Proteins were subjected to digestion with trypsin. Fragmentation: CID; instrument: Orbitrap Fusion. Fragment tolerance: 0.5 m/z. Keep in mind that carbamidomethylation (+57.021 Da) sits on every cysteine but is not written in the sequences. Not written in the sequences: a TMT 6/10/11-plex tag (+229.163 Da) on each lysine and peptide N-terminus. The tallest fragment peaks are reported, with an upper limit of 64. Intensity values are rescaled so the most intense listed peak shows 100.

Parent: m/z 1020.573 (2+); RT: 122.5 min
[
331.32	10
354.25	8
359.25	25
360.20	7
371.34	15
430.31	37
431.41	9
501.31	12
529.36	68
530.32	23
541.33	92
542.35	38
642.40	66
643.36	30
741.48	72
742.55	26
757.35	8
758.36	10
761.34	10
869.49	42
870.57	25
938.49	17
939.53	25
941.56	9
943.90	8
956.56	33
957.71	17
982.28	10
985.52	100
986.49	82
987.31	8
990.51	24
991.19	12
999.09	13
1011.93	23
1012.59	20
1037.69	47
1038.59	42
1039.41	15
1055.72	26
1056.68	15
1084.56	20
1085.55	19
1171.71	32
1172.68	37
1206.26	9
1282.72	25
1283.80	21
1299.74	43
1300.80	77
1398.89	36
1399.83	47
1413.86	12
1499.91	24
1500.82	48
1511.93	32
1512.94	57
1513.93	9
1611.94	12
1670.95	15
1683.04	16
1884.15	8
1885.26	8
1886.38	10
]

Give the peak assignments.
- 371.34: y(3) +PVR
- 541.33: y(5) +GI
- 757.35: y(7) +TD
- 985.52: y(9) +PM
- 1084.56: y(10) +V
- 1171.71: y(11) +S
- 1299.74: y(12) +Q
- 1398.89: y(13) +V
- 1511.93: y(14) +L
- 359.25: b(1) +E
- 430.31: b(2) +A
- 529.36: b(3) +V
- 642.40: b(4) +L
- 741.48: b(5) +V
- 869.49: b(6) +Q
- 956.56: b(7) +S
- 1055.72: b(8) +V
- 1283.80: b(10) +PM
- 1499.91: b(12) +TD
- 354.25: y(3)-NH3
- 1282.72: y(12)-NH3
- 938.49: b(7)-H2O
- 939.53: b(7)-NH3
- 1037.69: b(8)-H2O
- 331.32: a(1)
- 501.31: a(3)
- 1011.93: parent-H2O^2+
- 360.20: b(1) isotope
- 431.41: b(2) isotope
- 530.32: b(3) isotope
- 542.35: y(5) isotope
- 643.36: b(4) isotope
- 742.55: b(5) isotope
- 870.57: b(6) isotope
- 957.71: b(7) isotope
- 1056.68: b(8) isotope

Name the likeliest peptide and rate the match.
{"EAVLVQSVPMTDGIPVR": "very high"}

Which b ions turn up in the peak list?
b1, b2, b3, b4, b5, b6, b7, b8, b10 and b12.

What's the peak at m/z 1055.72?
The ion at m/z 1055.72 is b(8), corresponding to the first 8 residues (EAVLVQSV), charge 1+.

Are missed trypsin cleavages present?
It has none.

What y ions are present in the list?
y3, y5, y7, y9, y10, y11, y12, y13 and y14.